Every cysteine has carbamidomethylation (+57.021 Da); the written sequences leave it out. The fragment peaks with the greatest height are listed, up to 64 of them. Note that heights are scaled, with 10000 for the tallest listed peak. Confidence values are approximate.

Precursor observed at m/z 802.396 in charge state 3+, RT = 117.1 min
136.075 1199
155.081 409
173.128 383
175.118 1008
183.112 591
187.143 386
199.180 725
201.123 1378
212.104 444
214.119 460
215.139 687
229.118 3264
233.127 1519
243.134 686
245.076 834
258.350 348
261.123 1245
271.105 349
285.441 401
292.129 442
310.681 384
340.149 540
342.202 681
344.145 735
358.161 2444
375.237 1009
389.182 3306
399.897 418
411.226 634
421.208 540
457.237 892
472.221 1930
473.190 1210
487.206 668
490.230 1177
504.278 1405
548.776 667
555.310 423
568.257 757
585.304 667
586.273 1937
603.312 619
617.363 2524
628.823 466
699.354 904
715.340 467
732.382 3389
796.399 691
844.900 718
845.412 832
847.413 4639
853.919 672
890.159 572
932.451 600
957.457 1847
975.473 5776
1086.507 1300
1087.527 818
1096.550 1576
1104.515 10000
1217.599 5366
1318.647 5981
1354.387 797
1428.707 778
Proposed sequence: LDEVEIPYQTLEQDDIESIR
Posterior probability: 0.99
Molecular formula: C104H165N25O40
Calculated monoisotopic mass: 2404.1646 Da
Share of listed intensity explained: 82%
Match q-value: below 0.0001
What each peak is: [(136.075, "imm Y"), (175.118, "y1"), (187.143, "TL-CO internal"), (201.123, "a2"), (215.139, "TL internal"), (229.118, "b2"), (233.127, "PY-CO internal"), (243.134, "EI internal"), (245.076, "DE internal"), (261.123, "PY internal"), (292.129, "YQ internal"), (340.149, "b3-H2O"), (342.202, "VEI internal"), (344.145, "DEV internal"), (358.161, "b3"), (375.237, "y3"), (389.182, "PYQ internal"), (473.190, "DEVE internal"), (490.230, "PYQT internal"), (504.278, "y4"), (568.257, "b5-H2O"), (586.273, "b5"), (603.312, "PYQTL internal"), (617.363, "y5"), (699.354, "b6"), (715.340, "y12-NH3++"), (732.382, "y6"), (796.399, "b7"), (844.900, "y14-H2O++"), (847.413, "y7"), (853.919, "y14++"), (957.457, "y8-H2O"), (975.473, "y8"), (1086.507, "y9-H2O"), (1087.527, "b9"), (1104.515, "y9"), (1217.599, "y10"), (1318.647, "y11"), (1428.707, "y12-H2O")]

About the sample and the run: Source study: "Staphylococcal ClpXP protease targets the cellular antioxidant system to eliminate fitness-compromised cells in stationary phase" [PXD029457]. Sampled organism(s): Staphylococcus aureus. The sample was digested using trypsin. Spectra from Orbitrap Fusion Lumos.